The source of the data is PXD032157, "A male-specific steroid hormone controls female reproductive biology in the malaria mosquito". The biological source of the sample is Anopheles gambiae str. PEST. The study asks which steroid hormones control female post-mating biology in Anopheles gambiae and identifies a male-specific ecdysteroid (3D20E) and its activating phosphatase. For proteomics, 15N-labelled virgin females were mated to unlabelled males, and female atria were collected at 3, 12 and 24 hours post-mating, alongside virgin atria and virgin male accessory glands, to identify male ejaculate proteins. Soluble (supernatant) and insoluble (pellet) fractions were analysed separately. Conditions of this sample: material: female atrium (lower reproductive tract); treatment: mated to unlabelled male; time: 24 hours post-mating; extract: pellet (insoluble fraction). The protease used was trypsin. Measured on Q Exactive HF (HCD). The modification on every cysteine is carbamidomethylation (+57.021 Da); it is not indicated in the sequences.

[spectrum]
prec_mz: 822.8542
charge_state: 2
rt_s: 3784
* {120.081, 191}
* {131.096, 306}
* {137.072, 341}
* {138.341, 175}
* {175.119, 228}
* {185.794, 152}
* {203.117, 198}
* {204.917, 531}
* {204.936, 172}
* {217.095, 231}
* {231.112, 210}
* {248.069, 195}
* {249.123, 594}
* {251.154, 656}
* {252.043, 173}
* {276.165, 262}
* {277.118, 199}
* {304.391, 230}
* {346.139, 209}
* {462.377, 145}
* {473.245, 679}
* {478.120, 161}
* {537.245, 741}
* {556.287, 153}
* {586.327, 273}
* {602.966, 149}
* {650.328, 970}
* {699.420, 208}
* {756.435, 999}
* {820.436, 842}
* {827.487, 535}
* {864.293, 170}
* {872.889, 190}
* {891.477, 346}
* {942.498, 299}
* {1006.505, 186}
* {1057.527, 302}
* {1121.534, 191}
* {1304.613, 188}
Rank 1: EFSCDDAGLLNM[Oxidation]TR [very high, 99%]
Calculated mass: 1643.6920 Da
Bond coverage: 9 of 13
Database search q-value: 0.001
Species: Anopheles gambiae
Order not fixed by the main ion series: E1-F2, S3-C4, G8-L9, N11-M12
Labelled peaks: {"F immonium": 120.081, "y1": 175.119, "a2": 249.123, "y2": 276.165, "b2": 277.118, "b3-H2O": 346.139, "y4-CH4SO": 473.245, "y4": 537.245, "y5-CH4SO": 586.327, "y5": 650.328, "y6-CH4SO": 699.420, "y7-CH4SO": 756.435, "y7": 820.436, "b8-H2O": 864.293, "y8": 891.477, "y9-CH4SO": 942.498, "y9": 1006.505, "y10-CH4SO": 1057.527, "y10": 1121.534}